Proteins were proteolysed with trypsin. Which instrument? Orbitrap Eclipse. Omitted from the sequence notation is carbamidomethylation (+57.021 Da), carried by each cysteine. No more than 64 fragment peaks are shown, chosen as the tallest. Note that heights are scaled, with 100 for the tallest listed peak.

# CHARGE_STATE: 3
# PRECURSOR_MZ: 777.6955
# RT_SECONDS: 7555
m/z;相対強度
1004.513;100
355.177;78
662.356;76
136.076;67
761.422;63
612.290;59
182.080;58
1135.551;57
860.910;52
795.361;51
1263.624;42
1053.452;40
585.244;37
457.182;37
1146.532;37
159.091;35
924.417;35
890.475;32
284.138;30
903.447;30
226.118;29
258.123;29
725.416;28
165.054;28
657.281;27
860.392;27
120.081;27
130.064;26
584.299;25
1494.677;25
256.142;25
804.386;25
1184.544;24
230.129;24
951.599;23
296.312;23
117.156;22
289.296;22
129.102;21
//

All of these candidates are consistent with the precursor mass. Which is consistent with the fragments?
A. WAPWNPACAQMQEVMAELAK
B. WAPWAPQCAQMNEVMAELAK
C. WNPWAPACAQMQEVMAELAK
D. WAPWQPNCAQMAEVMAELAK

Option B: WAPWAPQCAQMNEVMAELAK. Series b and y, matched ions: 5 for A, 11 for B, 3 for C and 5 for D.

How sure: 99%
Marked peaks: 129.102 [y1-H2O+] | 159.091 [immonium W] | 226.118 [internal PQ] | 230.129 [a2+] | 258.123 [b2+] | 284.138 [internal PW] | 355.177 [b3+] | 584.299 [a5+] | 585.244 [internal PQCAQ] | 612.290 [b5+] | 662.356 [y6+] | 761.422 [y7+] | 860.392 [y15++] | 890.475 [y8+] | 1004.513 [y9+] | 1135.551 [y10+] | 1263.624 [y11+] | 1494.677 [y13+]